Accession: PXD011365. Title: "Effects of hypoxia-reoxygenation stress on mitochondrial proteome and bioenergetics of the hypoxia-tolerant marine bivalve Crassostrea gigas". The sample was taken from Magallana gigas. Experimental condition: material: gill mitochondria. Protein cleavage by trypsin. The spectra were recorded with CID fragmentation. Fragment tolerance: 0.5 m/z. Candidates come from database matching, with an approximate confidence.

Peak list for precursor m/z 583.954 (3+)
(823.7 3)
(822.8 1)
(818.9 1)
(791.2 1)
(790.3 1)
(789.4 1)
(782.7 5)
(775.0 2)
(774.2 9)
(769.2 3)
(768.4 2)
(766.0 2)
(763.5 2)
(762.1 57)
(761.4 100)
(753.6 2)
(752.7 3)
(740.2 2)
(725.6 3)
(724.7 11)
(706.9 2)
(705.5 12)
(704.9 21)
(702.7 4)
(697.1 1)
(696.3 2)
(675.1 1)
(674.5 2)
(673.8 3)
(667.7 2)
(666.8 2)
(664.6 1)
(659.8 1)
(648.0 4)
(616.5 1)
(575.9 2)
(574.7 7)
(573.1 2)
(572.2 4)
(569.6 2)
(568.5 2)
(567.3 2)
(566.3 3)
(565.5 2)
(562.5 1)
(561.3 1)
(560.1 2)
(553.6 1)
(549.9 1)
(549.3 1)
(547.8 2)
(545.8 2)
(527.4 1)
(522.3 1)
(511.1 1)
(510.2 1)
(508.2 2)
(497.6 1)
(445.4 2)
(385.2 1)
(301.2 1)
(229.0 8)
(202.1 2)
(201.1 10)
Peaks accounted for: y11(2+) (648.0) | y12(2+) +N (704.9) | y13(2+) +I (761.4) | b2 +DI (229.0) | a2 (201.1)
Suggested sequence: DIINEATFQGFHTEK
Assignment confidence: 90%
Modifications: none; Bonds covered: 3 of 14; Precursor neutral mass: 1748.840 Da; Order not fixed by the main ion series: D1-I2, E5-K15